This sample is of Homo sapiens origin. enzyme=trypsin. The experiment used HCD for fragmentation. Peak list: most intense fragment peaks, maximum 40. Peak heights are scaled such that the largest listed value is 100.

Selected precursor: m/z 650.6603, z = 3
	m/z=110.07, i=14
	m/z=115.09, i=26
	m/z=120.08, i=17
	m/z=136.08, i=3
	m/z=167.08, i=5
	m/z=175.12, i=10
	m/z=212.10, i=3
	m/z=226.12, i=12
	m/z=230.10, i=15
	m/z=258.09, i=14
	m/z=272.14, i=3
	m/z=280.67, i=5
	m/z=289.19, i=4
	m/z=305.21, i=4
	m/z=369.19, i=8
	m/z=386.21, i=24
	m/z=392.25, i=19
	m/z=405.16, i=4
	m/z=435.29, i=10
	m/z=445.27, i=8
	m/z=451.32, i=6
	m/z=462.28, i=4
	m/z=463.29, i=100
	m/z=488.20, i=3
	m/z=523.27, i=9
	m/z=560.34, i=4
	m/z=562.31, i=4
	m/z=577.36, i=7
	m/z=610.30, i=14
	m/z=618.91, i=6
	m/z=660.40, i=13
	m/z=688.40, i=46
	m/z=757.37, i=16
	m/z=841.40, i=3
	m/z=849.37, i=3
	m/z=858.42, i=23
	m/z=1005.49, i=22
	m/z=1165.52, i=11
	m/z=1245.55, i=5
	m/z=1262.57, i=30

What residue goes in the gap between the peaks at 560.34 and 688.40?
The two peaks differ by 128.06; this matches glutamine (Q), residue mass 128.06.

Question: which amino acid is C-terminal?
Arginine (R).

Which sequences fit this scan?
(tmtpro)-SAPQPC(cam)FTFSHPNR
Match confidence: high, 99%
Other possibilities: none

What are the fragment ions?
- imm H, 110.07
- imm F, 120.08
- y1, 175.12
- int PN, 212.10
- int PQ, 226.12
- int PC(cam)-CO, 230.10
- int PC(cam), 258.09
- y2-NH3, 272.14
- tag ion, 305.21
- y3-NH3, 369.19
- y3, 386.21
- b1, 392.25
- int PC(cam)F, 405.16
- a2, 435.29
- b2-H2O, 445.27
- b2, 463.29
- y4, 523.27
- b3, 560.34
- y5, 610.30
- a4, 660.40
- b4, 688.40
- y6, 757.37
- y7-NH3, 841.40
- y7, 858.42
- y8, 1005.49
- y9, 1165.52
- y10-NH3, 1245.55
- y10, 1262.57

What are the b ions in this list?
b1, b2, b3 and b4.

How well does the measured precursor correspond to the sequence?
Calculated m/z 650.6586 implies an error of +2.7 ppm.